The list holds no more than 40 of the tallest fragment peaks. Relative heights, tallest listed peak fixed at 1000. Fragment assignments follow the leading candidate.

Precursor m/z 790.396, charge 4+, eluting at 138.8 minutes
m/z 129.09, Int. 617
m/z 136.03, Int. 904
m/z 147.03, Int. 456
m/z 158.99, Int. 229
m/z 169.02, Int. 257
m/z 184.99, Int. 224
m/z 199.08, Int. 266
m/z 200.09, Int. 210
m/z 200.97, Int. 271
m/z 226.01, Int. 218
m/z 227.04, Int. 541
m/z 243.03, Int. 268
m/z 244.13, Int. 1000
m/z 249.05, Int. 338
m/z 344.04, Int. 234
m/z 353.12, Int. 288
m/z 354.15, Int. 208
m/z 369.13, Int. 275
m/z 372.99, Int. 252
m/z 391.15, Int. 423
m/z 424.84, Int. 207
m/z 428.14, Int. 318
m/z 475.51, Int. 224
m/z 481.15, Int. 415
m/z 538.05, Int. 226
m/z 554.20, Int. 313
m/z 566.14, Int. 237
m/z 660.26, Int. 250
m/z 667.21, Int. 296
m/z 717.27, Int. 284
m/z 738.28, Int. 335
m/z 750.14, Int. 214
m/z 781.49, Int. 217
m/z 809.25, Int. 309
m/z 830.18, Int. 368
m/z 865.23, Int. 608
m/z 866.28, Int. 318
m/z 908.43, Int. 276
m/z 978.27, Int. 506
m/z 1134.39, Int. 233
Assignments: 244.13 is y2; 136.03 is imm Y; 129.09 is y1-H2O; 865.23 is b8; 227.04 is y2-NH3; 978.27 is b9; 147.03 is y1; 391.15 is y3; 481.15 is b4; 738.28 is y6; 866.28 is b8 isotope; 554.20 is y4; 809.25 is y7; 667.21 is y5; 353.12 is b3; 717.27 is y13++; 908.43 is y8; 199.08 is b2-NH3; 1134.39 is y10; 538.05 is b5; 226.01 is y2-H2O; 781.49 is y14++; 750.14 is b7
Possible sequences:
* SQHQGPDDIYLDDLKGLEPEVAALYFPK, 99%
Elemental formula: C144H216N34O46 | Theoretical neutral mass: 3157.5608 Da | Matched intensity: 68% | Backbone bonds with an ion: 17 of 27 | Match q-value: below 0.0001 | Protein match: Phosphatidate phosphatase LPIN2 (LPIN2, Q92539) | Neutral mass: 3157.555 Da

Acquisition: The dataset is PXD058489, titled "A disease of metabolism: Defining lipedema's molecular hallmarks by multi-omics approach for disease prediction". Sample origin: Homo sapiens. Recorded for this sample: run type: fraction series; material: subcutaneous adipose tissue; fraction: gel slice 1. Digestion of the proteins employed trypsin. The data come from Orbitrap Fusion Lumos. Fragment tolerance: 0.5 m/z.